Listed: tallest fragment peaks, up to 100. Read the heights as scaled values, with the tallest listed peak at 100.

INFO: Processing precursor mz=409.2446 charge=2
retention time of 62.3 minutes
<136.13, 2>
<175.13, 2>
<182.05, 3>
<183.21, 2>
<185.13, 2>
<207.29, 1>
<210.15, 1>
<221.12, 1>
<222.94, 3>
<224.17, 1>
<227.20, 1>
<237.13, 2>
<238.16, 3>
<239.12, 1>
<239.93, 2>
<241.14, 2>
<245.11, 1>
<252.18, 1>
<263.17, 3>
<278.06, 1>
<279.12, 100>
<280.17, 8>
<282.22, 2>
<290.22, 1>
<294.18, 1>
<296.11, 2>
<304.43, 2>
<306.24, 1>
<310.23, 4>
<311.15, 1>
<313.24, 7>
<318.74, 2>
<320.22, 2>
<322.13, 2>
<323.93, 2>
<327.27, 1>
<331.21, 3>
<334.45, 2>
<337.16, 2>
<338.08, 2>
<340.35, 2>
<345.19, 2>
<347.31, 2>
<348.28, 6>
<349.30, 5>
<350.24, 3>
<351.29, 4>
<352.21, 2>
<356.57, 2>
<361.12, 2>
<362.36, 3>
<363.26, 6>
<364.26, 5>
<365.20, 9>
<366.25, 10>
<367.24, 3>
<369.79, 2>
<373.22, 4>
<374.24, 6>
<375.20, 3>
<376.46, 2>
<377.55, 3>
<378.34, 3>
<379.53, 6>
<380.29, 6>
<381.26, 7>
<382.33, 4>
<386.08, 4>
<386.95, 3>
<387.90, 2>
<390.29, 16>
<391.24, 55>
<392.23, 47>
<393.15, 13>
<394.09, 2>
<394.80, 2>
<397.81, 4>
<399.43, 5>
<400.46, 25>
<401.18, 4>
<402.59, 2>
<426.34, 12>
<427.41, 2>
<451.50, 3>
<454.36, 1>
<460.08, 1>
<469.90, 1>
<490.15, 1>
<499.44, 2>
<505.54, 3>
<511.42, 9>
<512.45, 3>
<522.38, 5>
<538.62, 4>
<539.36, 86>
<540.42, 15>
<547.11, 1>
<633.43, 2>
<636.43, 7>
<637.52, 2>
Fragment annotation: 136.13 [imm. Y] | 182.05 [y1] | 185.13 [b2] | 279.12 [y2] | 296.11 [b3-17] | 313.24 [b3] | 374.24 [y3-18] | 400.46 [precursor-18^2] | 426.34 [b4] | 427.41 [b4+i] | 511.42 [a5] | 522.38 [b5-17] | 539.36 [b5] | 540.42 [b5+i] | 633.43 [y5] | 636.43 [b6] | 637.52 [b6+i]
Plausible peptides:
  IAQLLPY [high, 98%]
PTMs: none | Formula: C40H64N8O10 | Theoretical neutral mass: 816.4745 Da | Mass error: +0.1 ppm | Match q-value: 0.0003 | Protein match: Large ribosomal subunit protein bL35 (rpmI, Q189N0) | Precursor neutral mass: 816.475 Da | Order not fixed by the main ion series: I1-A2

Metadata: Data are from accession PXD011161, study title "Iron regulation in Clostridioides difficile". Sample source (organism): Clostridioides difficile 050-P50-2011. Sample conditions: material: cells (cytoplasmic proteome); genotype: wild type; treatment: low iron; dose: 0.2 µM iron; time: exponential growth phase; medium: Clostridium difficile minimal medium (CDMM). Enzyme used for proteolysis: trypsin. Acquired on LTQ Orbitrap Elite with CID. MS2 resolution: low (0.5 m/z tolerance).